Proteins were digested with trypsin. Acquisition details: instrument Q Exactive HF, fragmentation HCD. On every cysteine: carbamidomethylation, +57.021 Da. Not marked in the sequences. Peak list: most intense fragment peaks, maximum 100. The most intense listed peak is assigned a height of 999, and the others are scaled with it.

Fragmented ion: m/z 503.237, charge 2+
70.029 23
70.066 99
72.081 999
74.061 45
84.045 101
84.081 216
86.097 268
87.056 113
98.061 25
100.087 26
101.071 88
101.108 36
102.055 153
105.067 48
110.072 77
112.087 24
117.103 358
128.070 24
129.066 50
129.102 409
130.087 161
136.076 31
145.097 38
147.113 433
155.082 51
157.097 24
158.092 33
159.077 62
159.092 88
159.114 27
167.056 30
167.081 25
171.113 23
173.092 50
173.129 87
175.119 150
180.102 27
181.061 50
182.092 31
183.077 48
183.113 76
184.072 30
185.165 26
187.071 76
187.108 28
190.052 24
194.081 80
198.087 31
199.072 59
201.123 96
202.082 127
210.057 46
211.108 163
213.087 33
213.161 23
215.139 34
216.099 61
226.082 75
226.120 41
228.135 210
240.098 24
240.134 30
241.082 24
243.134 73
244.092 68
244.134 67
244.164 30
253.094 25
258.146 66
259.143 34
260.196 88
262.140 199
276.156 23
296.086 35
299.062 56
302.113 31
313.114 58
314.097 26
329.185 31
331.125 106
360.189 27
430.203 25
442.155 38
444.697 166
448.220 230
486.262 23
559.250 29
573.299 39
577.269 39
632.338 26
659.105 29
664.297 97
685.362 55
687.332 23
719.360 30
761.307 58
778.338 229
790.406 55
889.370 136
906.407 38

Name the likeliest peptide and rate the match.
VQNSEWDK
Confidence in the match: confident, 99%
Alternative assignments: -

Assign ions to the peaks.
72.081 is V immonium | 84.045 is E-H2O immonium | 84.081 is K-NH3 immonium | 87.056 is N immonium | 101.071 is Q immonium | 101.108 is K immonium | 102.055 is E immonium | 129.102 is y1-H2O | 130.087 is y1-NH3 | 147.113 is y1 | 159.092 is W immonium | 211.108 is b2-NH3 | 228.135 is b2 | 262.140 is y2 | 313.114 is int NSE-H2O | 331.125 is int NSE | 430.203 is y3-H2O | 444.697 is y7-H2O++ | 448.220 is y3 | 559.250 is y4-H2O | 577.269 is y4 | 664.297 is y5 | 761.307 is y6-NH3 | 778.338 is y6 | 889.370 is y7-NH3 | 906.407 is y7

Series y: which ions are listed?
y1, y2, y3, y4, y5, y6 and y7.

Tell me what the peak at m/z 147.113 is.
At m/z 147.113 the ion is y1, which denotes the last residue (K), charge 1+.